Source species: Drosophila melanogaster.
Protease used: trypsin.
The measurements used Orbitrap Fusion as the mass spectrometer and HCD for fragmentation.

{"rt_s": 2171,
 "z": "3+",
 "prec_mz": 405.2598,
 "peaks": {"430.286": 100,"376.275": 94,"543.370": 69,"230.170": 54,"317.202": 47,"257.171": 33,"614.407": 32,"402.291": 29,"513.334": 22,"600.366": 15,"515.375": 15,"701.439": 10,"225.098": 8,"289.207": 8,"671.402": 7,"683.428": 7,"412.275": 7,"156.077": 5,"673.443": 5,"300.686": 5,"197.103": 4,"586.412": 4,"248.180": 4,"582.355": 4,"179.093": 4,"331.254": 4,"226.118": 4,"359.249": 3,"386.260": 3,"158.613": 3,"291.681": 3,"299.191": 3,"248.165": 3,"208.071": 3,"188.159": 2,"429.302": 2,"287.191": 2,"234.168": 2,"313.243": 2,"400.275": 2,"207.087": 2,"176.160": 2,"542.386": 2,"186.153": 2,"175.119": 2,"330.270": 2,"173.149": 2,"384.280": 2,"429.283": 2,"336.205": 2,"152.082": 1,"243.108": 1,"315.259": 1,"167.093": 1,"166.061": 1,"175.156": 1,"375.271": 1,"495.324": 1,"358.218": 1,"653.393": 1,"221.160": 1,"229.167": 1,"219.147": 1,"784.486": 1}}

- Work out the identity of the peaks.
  {"y1 +K(+229.16)": 376.275, "y2 +H": 513.334, "y2^2+": 257.171, "y3 +S": 600.366, "y3^2+": 300.686, "y4 +A": 671.402, "y4^2+": 336.205, "y5 +L": 784.486, "b1 +(+229.16)-S": 317.202, "b2 +L": 430.286, "b3 +L": 543.370, "b4 +A": 614.407, "b5 +S": 701.439, "y1-NH3": 359.249, "y2-H2O": 495.324, "y3-H2O": 582.355, "y3-H2O^2+": 291.681, "y4-H2O": 653.393, "b2-H2O": 412.275, "b5-H2O": 683.428, "a1": 289.207, "a2": 402.291, "a3": 515.375, "a4": 586.412, "a5": 673.443, "internal SH-CO": 197.103, "internal SH-H2O": 207.087, "internal SH": 225.098, "tag ion": 230.170}

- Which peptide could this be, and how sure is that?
  (+229.16)-SLLASHK(+229.16), probability 0.99

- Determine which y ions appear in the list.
  y1, y2, y3, y4 and y5.